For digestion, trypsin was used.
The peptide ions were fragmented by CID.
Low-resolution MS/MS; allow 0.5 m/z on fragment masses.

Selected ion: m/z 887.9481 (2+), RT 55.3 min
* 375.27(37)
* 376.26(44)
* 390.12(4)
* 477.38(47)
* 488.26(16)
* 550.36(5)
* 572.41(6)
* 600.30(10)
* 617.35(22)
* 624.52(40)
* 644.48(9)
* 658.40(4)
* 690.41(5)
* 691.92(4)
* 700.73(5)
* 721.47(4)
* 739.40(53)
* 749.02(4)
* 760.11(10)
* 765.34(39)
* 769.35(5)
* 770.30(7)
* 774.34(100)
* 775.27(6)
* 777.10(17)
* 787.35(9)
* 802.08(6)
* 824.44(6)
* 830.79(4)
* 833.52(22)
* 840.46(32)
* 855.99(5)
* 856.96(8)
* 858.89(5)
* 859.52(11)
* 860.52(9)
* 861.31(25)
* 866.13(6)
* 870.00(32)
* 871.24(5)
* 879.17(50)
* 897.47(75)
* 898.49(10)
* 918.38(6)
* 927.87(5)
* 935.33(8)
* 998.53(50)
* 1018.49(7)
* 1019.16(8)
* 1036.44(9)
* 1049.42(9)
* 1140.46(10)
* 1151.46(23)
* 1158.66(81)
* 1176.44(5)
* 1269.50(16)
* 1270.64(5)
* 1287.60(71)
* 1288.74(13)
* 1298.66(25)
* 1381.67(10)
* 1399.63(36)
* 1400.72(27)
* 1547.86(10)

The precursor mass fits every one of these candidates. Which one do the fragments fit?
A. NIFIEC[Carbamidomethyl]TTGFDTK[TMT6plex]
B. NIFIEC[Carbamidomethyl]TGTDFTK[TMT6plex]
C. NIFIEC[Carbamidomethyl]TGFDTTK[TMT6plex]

B
Ion types: b and y; matched: 20 for A, 23 for B and 20 for C.

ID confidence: almost certain, 99%
Assignments: y11 2+ (774.34), y8 (1158.66), y6 (897.47), y9 (1287.60), y4 (739.40), p-H2O 2+ (879.17), y7 (998.53), y2 (477.38), y1 (376.26), y3 (624.52), b3 (375.27), b12 (1399.63), y5 (840.46), y10 (1400.72), b11 (1298.66), b7-NH3 (861.31), b10 (1151.46), b5 (617.35), b4 (488.26), y9-H2O (1269.50), y9 isotope (1288.74), b5-NH3 (600.30), b12-H2O (1381.67), y8-H2O (1140.46), y11 (1547.86), y6 isotope (898.49), y9 2+ (644.48), b9 (1036.44), b8 (935.33), b9-H2O (1018.49), b8-NH3 (918.38), y10-H2O 2+ (691.92), y4-H2O (721.47)